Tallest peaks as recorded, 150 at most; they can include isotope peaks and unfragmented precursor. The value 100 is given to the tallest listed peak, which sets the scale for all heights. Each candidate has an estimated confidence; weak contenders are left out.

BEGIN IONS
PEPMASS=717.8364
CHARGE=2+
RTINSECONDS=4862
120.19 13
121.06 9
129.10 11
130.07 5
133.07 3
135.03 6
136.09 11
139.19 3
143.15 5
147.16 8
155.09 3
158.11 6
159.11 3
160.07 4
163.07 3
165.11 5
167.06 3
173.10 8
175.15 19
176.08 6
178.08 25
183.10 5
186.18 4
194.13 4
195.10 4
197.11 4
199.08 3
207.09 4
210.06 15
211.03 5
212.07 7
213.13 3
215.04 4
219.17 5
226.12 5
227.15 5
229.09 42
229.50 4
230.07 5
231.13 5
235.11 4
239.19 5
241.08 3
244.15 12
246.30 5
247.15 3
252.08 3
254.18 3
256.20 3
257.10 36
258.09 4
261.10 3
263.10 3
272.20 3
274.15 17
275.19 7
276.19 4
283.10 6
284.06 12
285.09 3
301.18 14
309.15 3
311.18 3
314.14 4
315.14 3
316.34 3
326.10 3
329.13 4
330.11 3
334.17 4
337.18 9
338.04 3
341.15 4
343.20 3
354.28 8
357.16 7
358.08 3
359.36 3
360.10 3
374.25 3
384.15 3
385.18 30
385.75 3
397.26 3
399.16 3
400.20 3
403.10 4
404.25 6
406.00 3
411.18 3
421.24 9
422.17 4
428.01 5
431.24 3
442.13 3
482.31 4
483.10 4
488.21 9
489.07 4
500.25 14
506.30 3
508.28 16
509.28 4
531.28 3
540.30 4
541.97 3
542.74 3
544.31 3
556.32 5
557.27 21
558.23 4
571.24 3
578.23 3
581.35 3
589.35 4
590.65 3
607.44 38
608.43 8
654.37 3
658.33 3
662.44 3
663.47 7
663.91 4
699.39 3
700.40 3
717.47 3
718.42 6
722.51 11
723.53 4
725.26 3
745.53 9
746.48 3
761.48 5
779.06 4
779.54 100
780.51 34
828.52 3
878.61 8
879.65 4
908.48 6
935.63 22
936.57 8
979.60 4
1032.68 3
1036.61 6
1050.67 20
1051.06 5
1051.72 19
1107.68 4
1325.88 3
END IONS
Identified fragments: y1+ at 175.15 | y2+ at 274.15 | y3+ at 421.24 | y4+ at 508.28 | y5+ at 607.44 | y6+ at 722.51 | y7+ at 779.54 | y8+ at 878.61 | y9+ at 935.63 | y10+ at 1050.67 | b2+ at 257.10 | b3+ at 385.18 | b4+ at 500.25 | b5+ at 557.27 | b8+ at 828.52 | y7-H2O+ at 761.48 | b2-H2O+ at 239.19 | b4-H2O+ at 482.31 | b5-NH3+ at 540.30 | a2+ at 229.09 | F immonium at 120.19 | y4+ M+1 at 509.28 | b5+ M+1 at 558.23 | y5+ M+1 at 608.43 | y6+ M+1 at 723.53 | y7+ M+1 at 780.51 | y8+ M+1 at 879.65 | y9+ M+1 at 936.57
First choice: C(+39.99)LQDGVGDVSFVR
How sure: 75%
Measured neutral mass: 1433.658 Da

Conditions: Digestion of the proteins employed trypsin. The fragments were produced by HCD. Expect fragment mass errors of up to 0.5 m/z.